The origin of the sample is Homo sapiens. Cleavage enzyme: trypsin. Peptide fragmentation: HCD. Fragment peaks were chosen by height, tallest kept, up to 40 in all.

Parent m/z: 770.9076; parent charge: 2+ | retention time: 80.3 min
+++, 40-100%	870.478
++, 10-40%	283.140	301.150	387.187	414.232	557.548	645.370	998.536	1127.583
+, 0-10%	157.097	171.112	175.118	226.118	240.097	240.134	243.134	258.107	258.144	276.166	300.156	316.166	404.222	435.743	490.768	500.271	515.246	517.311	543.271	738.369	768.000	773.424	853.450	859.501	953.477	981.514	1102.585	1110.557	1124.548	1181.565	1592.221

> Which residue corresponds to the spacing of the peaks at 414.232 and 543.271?
Gap of 129.039 observed, consistent with residue mass 129.043 for glutamate (E).

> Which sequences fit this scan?
(+43.01)-LSGLEQPQGALQTR
Confidence: 99%

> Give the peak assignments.
175.12,y1+
276.17,y2+
404.22,y3+
517.31,y4+
645.37,y6+
773.42,y7+
870.48,y8+
435.74,y8++
998.54,y9+
1127.58,y10+
157.10,b1+
301.15,b3+
414.23,b4+
543.27,b5+
953.48,b9+
853.45,y8-NH3+
981.51,y9-NH3+
490.77,y9-H2O++
1110.56,y10-NH3+
226.12,b2-H2O+
283.14,b3-H2O+
171.11,internal GL
240.10,internal EQ-H2O
240.13,internal SGL-H2O
243.13,internal LE
258.11,internal EQ
258.14,internal SGL
300.16,internal GLE
387.19,internal SGLE

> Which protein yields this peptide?
WD repeat-containing protein 74 (WDR74, Q6RFH5), residues 360 to 373.

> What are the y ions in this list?
y1, y2, y3, y4, y6, y7, y8, y9 and y10.

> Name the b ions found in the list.
b1, b3, b4, b5 and b9.

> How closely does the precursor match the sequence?
We calculate m/z 770.9075, so the error is +0.1 ppm.